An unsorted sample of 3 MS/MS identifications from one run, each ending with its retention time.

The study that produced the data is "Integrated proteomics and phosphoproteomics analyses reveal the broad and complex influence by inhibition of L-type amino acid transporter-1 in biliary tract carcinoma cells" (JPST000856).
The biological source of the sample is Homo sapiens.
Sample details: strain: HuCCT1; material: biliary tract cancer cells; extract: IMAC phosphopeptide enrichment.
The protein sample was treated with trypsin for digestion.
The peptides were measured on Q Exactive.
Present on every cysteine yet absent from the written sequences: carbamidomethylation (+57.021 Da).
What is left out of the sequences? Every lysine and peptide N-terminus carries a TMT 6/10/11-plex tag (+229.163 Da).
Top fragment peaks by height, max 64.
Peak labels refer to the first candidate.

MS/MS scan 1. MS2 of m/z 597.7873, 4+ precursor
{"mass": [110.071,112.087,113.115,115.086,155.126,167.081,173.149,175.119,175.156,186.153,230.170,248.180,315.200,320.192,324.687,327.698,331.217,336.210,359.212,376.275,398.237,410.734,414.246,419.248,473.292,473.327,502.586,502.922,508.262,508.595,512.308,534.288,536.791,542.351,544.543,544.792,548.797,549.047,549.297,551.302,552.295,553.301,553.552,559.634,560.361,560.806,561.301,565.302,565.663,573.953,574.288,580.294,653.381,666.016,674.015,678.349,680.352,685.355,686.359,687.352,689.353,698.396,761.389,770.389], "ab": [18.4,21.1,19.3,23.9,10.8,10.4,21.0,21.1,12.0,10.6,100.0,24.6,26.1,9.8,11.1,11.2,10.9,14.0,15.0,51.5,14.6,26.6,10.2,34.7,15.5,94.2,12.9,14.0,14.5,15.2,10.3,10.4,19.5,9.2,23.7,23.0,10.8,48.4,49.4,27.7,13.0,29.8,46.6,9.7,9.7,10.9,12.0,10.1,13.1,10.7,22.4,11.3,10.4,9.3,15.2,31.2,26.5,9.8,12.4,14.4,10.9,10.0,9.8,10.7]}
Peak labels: 112.087 Imm-R-NH3; 230.170 tag ion; 327.698 b3-NH3 2+; 331.217 a1; 336.210 b3 2+; 359.212 b1; 376.275 y1; 419.248 b5-H3PO4 2+; 473.327 y2; 536.791 y7-H3PO4 2+; 542.351 y3-H3PO4; 560.806 b8-H3PO4 2+; 678.349 y10-H3PO4 2+
Sequence: ERRPS[Phospho]PGEMRDQS[Phospho]PK (0.99)
tR = 41.4 min

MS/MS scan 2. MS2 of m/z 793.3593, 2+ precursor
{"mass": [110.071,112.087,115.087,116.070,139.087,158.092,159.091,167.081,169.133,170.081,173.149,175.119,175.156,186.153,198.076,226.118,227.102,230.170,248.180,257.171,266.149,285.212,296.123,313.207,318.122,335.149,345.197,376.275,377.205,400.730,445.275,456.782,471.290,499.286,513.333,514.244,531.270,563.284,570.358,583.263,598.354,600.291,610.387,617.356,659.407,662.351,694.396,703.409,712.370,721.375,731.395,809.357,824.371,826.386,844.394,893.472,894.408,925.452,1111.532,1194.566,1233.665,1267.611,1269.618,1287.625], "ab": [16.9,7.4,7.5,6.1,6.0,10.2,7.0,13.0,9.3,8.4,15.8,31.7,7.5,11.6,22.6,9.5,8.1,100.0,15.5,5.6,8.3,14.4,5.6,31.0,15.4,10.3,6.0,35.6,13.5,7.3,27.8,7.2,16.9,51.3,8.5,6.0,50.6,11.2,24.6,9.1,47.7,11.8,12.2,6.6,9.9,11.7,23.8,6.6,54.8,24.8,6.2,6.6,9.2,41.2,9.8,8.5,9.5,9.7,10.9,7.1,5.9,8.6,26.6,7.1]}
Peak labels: 112.087 Imm-R-NH3; 158.092 y1-NH3; 159.091 Imm-W; 175.119 y1; 230.170 tag ion; 318.122 y2-NH3; 335.149 y2; 377.205 b1; 499.286 b2-CH4SO; 514.244 y4-NH3; 531.270 y4; 563.284 b2; 598.354 b3-CH4SO; 600.291 y5-H3PO4; 662.351 b3; 826.386 y7-H3PO4; 925.452 y8-H3PO4; 1111.532 y9-H3PO4
Sequence: M[Oxidation]WVPES[Phospho]PVCR (0.99)
tR = 64.8 min

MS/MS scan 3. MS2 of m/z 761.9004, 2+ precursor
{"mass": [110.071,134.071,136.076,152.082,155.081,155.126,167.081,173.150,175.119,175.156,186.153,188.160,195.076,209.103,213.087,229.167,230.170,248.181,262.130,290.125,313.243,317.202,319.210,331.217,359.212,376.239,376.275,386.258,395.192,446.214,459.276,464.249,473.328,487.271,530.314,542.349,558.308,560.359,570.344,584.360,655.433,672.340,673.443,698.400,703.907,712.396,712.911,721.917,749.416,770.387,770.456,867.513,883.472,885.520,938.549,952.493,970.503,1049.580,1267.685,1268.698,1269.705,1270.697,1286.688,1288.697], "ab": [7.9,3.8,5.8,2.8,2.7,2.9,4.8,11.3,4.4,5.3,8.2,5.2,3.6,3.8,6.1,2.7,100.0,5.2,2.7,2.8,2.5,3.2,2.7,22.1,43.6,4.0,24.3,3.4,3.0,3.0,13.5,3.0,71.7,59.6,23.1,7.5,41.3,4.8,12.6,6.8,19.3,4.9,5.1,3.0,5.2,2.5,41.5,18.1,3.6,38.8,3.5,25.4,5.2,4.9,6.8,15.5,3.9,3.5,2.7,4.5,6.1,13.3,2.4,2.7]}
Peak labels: 213.087 internal PD; 230.170 tag ion; 331.217 a1; 359.212 b1; 376.275 y1; 459.276 a2; 473.328 y2; 487.271 b2; 530.314 a3; 542.349 y3-H3PO4; 558.308 b3; 655.433 y4-H3PO4; 712.911 precursor-H3PO4 2+; 770.387 b5; 770.456 y5-H3PO4; 867.513 y6-H3PO4; 883.472 b6; 938.549 y7-H3PO4; 952.493 b7-H3PO4
Sequence: EQAPDIS[Phospho]PK (0.99)
tR = 54.8 min